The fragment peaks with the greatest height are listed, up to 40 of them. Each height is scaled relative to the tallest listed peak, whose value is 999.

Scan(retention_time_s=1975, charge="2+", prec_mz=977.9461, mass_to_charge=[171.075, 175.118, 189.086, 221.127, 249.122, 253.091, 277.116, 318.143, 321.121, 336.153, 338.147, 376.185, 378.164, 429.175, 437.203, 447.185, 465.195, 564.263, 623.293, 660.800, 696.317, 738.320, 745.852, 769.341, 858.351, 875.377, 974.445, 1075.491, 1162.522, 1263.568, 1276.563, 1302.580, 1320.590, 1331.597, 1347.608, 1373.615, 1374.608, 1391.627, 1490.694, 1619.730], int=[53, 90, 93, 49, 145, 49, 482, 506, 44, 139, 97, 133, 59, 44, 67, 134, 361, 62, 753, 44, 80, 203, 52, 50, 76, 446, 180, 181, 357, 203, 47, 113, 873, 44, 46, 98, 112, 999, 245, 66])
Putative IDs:
- STFEVAGTSTVHDWVM(+31.99)R [90%]
Modifications: dioxidation on M16; Elemental formula: C84H127N23O29S; Bonds covered: 14 of 16; Species: Flavobacterium johnsoniae; Observed mass: 1953.878 Da
Peak annotations: 171.075 -> b2-H2O, 175.118 -> y1, 189.086 -> b2, 221.127 -> internal TF-CO, 249.122 -> internal TF, 253.091 -> internal HD, 277.116 -> internal FE, 318.143 -> b3-H2O, 321.121 -> y2-NH3, 336.153 -> b3, 338.147 -> y2, 376.185 -> internal FEV, 378.164 -> internal TFE, 437.203 -> a4, 447.185 -> b4-H2O, 465.195 -> b4, 564.263 -> b5, 623.293 -> y4, 660.800 -> y11²⁺, 696.317 -> y12²⁺, 738.320 -> y5, 745.852 -> y13²⁺, 858.351 -> y6-NH3, 875.377 -> y6, 974.445 -> y7, 1075.491 -> y8, 1162.522 -> y9, 1263.568 -> y10, 1302.580 -> y11-H2O, 1320.590 -> y11, 1373.615 -> y12-H2O, 1374.608 -> y12-NH3, 1391.627 -> y12, 1490.694 -> y13, 1619.730 -> y14

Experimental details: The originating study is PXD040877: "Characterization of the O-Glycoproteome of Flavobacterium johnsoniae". The analysed material came from Flavobacterium johnsoniae UW101. The sample: strain: UW101; material: soluble fraction; extract: SDS-PAGE gel bands, trypsin digest. Enzyme used for proteolysis: trypsin. The experiment used Orbitrap Fusion Lumos as its mass spectrometer.